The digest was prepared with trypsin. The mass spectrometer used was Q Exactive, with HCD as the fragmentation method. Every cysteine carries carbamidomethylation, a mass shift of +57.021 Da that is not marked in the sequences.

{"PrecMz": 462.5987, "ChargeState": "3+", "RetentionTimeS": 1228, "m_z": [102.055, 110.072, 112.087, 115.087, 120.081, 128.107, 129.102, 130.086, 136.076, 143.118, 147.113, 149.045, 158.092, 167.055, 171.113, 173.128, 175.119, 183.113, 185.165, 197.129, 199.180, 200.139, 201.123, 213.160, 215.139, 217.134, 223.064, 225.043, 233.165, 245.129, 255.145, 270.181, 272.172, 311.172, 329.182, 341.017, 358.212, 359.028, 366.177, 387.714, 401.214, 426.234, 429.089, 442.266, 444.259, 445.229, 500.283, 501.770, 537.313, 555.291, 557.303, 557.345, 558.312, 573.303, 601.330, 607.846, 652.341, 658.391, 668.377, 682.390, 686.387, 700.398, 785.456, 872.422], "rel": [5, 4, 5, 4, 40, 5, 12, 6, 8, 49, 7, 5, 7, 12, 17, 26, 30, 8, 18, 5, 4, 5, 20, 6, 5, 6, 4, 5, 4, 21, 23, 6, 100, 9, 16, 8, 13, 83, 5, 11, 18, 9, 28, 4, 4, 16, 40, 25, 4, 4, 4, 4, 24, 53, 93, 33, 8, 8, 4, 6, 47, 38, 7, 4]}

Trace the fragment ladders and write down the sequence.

The neutral mass calculated from the precursor m/z 462.5987 and charge 3+ is 1384.774 Da.

For the y series, read from the C-terminus and start from water plus a proton (19.018):
y1 175.119: +156.101 = R
y2 272.172: +97.053 = P
y3 401.214: +129.042 = E
y4 500.283: +99.069 = V
y5 601.330: +101.047 = T
y6 700.398: +99.068 = V
Difference between MH+ and the last y ion: 685.38 = an unresolved gap

b fragments, read from the N-terminus, starting with one proton (1.007):
b2 200.139: +199.132 = maybe A + K; order not shown
b3 329.182: +129.043 = E
b4 426.234: +97.052 = P
b5 573.303: +147.069 = F
b6 686.387: +113.084 = L/I
b7 785.456: +99.069 = V

The steps fix <199.132>EPFLVTVEPR, where a mass stands for residues that they leave open. Each L may be isoleucine.

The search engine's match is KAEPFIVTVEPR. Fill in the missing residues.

Gap 199.132 -> KA (199.132)
Total: 1384.771 Da calculated, 1384.774 Da from the precursor.

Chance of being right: 0.99
Peak labels: {"y2+": 272.172, "y5+": 601.330, "b5+": 573.303, "b6+": 686.387, "y4+": 500.283, "F immonium": 120.081, "y6+": 700.398, "y1+": 175.119, "VT-CO internal": 173.128, "y2-NH3+": 255.145, "PF internal": 245.129, "VT internal": 201.123, "y3+": 401.214, "IV-CO internal": 185.165, "b3+": 329.182, "PFI internal": 358.212, "b3-H2O+": 311.172, "b4+": 426.234, "a6+": 658.391, "b2-NH3+": 183.113, "y1-NH3+": 158.092, "b7+": 785.456, "PF-CO internal": 217.134, "IV internal": 213.160, "y6-H2O+": 682.390, "b2+": 200.139, "R-NH3 immonium": 112.087, "E immonium": 102.055, "b5-H2O+": 555.291, "b6-H2O+": 668.377}